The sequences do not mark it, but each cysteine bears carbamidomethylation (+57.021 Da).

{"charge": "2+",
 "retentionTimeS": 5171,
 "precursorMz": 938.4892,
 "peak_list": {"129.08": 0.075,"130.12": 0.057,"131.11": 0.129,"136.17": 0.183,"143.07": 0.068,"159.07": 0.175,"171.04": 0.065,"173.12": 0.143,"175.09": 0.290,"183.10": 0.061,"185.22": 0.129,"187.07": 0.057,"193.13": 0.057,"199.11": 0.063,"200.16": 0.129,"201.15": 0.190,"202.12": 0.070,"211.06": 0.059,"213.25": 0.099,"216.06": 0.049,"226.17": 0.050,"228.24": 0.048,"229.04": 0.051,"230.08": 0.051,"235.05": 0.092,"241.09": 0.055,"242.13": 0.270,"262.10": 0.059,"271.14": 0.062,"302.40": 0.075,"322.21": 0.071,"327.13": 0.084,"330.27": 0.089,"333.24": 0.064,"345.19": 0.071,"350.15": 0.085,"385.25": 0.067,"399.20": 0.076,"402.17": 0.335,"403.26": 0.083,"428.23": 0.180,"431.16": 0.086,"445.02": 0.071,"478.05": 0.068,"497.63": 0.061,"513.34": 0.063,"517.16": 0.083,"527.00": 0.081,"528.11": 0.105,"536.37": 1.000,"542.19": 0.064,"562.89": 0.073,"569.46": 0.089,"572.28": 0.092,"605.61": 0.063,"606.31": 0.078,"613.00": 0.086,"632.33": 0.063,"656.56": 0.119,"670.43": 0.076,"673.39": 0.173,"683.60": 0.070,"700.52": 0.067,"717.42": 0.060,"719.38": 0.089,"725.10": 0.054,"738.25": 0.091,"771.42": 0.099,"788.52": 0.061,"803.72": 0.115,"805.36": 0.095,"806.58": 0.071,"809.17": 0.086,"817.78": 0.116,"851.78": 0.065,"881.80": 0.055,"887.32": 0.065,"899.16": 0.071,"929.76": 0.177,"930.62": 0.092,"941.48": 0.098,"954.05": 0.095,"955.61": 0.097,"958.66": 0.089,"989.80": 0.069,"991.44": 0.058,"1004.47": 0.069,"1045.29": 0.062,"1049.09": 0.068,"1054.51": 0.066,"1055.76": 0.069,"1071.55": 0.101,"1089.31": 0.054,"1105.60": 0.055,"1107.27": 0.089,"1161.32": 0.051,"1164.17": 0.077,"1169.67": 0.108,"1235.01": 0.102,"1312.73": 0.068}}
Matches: {"LQWYVDLGIDRDNLR": "99%"}
Formula: C84H130N24O25; Precursor mass error: -0.0 ppm; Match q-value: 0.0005; Species: Mycolicibacterium smegmatis
Ions assigned: 136.17 is immonium Y | 159.07 is immonium W | 175.09 is y1 | 242.13 is b2 | 271.14 is y2-NH3 | 385.25 is y3-NH3 | 402.17 is y3 | 403.26 is y3 isotope | 428.23 is b3 | 517.16 is y4 | 536.37 is y9^2+ | 673.39 is y5 | 771.42 is y6-NH3 | 805.36 is b6 | 929.76 is p-H2O^2+ | 941.48 is y8-NH3 | 1054.51 is y9-NH3 | 1071.55 is y9

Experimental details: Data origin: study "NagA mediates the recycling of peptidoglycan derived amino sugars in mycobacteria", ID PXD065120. The sample is from Mycolicibacterium smegmatis. Sample conditions: material: whole cells; medium: Middlebrook 7H9; time: mid-exponential phase (OD600 0.8); genotype: nagA deletion mutant. Digested with trypsin. The instrument used was Orbitrap Fusion. Fragment m/z values are accurate only to about 0.5.